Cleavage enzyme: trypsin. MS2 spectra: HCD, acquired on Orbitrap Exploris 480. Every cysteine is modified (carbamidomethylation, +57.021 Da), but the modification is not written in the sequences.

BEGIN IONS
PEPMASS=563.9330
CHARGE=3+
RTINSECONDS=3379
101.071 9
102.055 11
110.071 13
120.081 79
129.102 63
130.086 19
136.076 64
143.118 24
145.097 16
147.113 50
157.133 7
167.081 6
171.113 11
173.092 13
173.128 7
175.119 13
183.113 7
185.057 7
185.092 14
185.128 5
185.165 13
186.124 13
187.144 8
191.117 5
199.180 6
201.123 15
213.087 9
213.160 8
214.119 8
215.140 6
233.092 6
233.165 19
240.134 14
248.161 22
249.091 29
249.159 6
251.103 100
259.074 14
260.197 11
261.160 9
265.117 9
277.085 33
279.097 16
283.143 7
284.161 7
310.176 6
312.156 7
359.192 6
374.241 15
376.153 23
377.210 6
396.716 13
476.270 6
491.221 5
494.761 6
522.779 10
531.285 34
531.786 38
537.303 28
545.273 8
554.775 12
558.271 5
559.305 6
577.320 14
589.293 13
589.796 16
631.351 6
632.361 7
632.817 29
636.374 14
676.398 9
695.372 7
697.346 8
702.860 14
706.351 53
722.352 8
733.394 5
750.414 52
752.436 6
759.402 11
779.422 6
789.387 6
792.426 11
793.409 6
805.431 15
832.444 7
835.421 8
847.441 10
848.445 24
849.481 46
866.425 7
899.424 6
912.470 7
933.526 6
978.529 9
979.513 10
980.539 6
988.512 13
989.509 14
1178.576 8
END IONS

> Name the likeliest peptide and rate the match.
* DYFSDEKEVTVETK: very strong

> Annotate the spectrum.
102.06  immonium E
120.08  immonium F
129.10  y1-H2O
130.09  y1-NH3
136.08  immonium Y
147.11  y1
248.16  y2
251.10  a2
279.10  b2
359.19  y3-H2O
476.27  y4
522.78  y9-H2O^2
531.79  y9^2
559.31  y5-H2O
577.32  y5
632.82  y11^2
697.35  y12-H2O^2
706.35  y12^2
805.43  y7
933.53  y8
Another precursor seems to contribute: M(+15.99)EVNVYNIK (2+), giving y2 260.20, b2 277.09, y3 374.24, b3 376.15, y4 537.30, y5 636.37, y6 750.41, y7 849.48, y8 978.53